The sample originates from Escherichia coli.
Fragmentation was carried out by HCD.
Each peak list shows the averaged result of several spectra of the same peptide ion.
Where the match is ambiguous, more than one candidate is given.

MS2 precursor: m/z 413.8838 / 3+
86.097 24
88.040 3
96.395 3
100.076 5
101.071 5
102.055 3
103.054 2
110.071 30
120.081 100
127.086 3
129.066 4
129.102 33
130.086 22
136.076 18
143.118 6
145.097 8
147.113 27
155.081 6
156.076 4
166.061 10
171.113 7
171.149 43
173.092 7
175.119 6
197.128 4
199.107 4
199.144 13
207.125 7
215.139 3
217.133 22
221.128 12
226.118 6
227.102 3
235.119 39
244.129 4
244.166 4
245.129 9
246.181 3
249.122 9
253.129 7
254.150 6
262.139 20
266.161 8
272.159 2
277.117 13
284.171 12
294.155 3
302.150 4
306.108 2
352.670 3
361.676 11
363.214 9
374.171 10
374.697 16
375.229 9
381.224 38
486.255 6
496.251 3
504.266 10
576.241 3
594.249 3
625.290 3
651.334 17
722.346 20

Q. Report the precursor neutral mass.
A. Neutral mass = 3 × (m/z − 1.00728) = 1238.630 Da.

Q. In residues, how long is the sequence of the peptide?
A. Number of residues: 11.

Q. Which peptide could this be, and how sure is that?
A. VVATFPEDPHK (confidence 0.99)

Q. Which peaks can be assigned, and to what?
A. imm(D) = 88.040; imm(E) = 102.055; imm(H) = 110.071; imm(F) = 120.081; y1-H2O = 129.102; y1-NH3 = 130.086; VA-CO internal = 143.118; AT-CO internal = 145.097; y1 = 147.113; AT-H2O internal = 155.081; VA internal = 171.113; a2 = 171.149; AT internal = 173.092; PE-CO internal = 199.107; b2 = 199.144; PH-CO internal = 207.125; FP-CO internal = 217.133; TF-CO internal = 221.128; PE internal = 227.102; PH internal = 235.119; FP internal = 245.129; TF internal = 249.122; VAT-H2O internal = 254.150; y2-H2O = 266.161; VAT internal = 272.159; y2 = 284.171; y6-H2O²⁺ = 352.670; y6²⁺ = 361.676; y3-H2O = 363.214; FPE internal = 374.171; y3 = 381.224; y4 = 496.251; PEDPH internal = 576.241; y5 = 625.290; y6 = 722.346

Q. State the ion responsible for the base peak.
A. Identity of m/z 120.081: imm(F) - the immonium ion of phenylalanine.

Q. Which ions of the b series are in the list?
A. b2.